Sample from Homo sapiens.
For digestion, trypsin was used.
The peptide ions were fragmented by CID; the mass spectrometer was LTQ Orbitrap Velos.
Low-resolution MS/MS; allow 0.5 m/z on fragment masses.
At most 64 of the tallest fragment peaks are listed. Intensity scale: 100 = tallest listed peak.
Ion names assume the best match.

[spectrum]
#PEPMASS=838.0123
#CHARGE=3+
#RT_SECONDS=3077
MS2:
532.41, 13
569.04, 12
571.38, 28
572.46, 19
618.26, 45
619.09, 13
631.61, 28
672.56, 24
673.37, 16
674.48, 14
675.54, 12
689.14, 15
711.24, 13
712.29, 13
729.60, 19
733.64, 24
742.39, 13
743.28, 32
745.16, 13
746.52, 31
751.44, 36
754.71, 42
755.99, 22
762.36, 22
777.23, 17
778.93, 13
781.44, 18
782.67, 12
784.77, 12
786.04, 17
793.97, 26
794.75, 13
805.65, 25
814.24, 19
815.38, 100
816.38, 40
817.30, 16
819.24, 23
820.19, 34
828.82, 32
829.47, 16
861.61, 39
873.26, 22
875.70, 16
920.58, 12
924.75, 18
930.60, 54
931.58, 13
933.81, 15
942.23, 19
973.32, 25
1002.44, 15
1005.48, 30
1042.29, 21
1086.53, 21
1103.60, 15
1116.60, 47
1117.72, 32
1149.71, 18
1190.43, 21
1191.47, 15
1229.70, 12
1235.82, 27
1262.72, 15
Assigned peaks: y7 762.36, y9 1005.48, y13^2 755.99, y14^2 820.19, b5 532.41, b9 1002.44, b10 1149.71, b11 1262.72, b12^2 689.14, b13^2 754.71, b20^2 1116.60
ID: TGDEEVNQEFINMNESDAHAFD (99%)
Modifications: none | Molecular formula: C104H150N28O43S | Calculated monoisotopic mass: 2511.0132 Da | Share of listed intensity explained: 18% | Cleavages seen: 9 of 21 | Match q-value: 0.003 | Source protein: Myeloid leukemia factor 1 (MLF1, P58340) | Position in protein: 175-196 | Species: Homo sapiens | Specificity: one end was not made by the enzyme | Stretches of unproven order: T1-E5, V6-Q8, N14-E15, S16-A20, F21-D22